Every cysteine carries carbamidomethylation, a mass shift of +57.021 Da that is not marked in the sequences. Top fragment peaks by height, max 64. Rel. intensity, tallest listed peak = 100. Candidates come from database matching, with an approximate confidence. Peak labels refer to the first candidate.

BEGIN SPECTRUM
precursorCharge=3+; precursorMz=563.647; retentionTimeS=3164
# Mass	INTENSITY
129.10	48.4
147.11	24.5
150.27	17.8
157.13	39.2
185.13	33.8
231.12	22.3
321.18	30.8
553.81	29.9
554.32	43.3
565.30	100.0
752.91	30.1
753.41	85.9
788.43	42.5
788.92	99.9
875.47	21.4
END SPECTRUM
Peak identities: [(129.10, "y1-H2O"), (147.11, "y1"), (157.13, "a2"), (185.13, "b2"), (321.18, "y3"), (553.81, "b9-H2O++"), (565.30, "y5"), (752.91, "y12++"), (788.43, "y13++")]
ID: IAIYRNQKHPFSSK
Conf.: 90%
Modifications: none
Share of listed intensity explained: 57%
Backbone bonds with an ion: 5 of 13
Protein: Chromosome passenger complex (CPC) protein INCENP N terminal (ECC02_001288, A0A7J6YFJ7)
Location: 124-137
Organism: Trypanosoma cruzi
Neutral mass: 1687.919 Da
Stretches of unproven order: I3-H9, P10-F11

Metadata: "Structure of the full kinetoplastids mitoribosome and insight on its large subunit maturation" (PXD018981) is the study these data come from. Organisms in this study: Leishmania tarentolae and Trypanosoma cruzi cruzi. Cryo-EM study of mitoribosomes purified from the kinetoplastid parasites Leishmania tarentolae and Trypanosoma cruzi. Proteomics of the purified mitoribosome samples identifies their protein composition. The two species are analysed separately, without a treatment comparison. Digestion: trypsin. Acquisition was done on Q Exactive.